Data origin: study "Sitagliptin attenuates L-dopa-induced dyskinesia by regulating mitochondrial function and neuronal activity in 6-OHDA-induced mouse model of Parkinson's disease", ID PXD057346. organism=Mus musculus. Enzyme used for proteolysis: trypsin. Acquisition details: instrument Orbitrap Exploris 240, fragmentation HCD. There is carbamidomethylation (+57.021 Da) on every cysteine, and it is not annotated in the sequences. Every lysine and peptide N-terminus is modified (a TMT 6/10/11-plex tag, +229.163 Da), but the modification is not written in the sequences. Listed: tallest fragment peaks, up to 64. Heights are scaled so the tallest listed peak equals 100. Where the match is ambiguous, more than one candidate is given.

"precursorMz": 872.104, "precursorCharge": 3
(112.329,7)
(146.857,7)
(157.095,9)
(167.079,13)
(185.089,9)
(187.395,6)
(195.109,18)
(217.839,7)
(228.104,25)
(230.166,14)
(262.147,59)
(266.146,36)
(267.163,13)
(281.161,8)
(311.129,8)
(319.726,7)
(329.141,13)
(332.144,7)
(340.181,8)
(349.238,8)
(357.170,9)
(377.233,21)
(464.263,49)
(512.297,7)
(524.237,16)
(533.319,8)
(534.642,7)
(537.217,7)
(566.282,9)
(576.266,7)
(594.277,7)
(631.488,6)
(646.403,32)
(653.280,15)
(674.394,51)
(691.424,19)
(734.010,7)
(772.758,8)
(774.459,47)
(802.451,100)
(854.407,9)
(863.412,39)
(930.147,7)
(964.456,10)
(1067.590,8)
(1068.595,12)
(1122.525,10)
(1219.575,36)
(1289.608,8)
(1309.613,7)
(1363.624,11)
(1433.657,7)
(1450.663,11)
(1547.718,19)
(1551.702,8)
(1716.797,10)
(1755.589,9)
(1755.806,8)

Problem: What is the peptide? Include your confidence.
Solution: FSPLQPPAPSGSPSATPLEFDSR
Match confidence: 0.99

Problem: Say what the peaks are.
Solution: [(802.451, "b5"), (262.147, "y2"), (674.394, "b4"), (464.263, "b2"), (774.459, "a5"), (863.412, "y7"), (266.146, "int. PPA"), (1219.575, "y11"), (646.403, "a4"), (377.233, "b1"), (1547.718, "y15"), (195.109, "int. PP"), (524.237, "y4"), (653.280, "y5"), (230.166, "intact tag"), (329.141, "int. PSGS"), (167.079, "int. SP-H2O"), (1363.624, "y13"), (1450.663, "y14"), (964.456, "y8"), (1122.525, "y10"), (157.095, "int. SP-CO"), (185.089, "int. SP"), (357.170, "int. PSAT"), (349.238, "a1"), (533.319, "a3"), (1067.590, "b8"), (340.181, "int. PLE")]

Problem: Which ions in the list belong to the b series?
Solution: b1, b2, b4, b5 and b8.

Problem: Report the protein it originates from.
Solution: Eukaryotic translation initiation factor 4 gamma 3 (Eif4g3, Q80XI3), residues 1096 to 1118.

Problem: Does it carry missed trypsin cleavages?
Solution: No, none.

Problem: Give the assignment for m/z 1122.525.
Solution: That's y10 at m/z 1122.525, in other words the last 10 residues (SATPLEFDSR), charge 1+.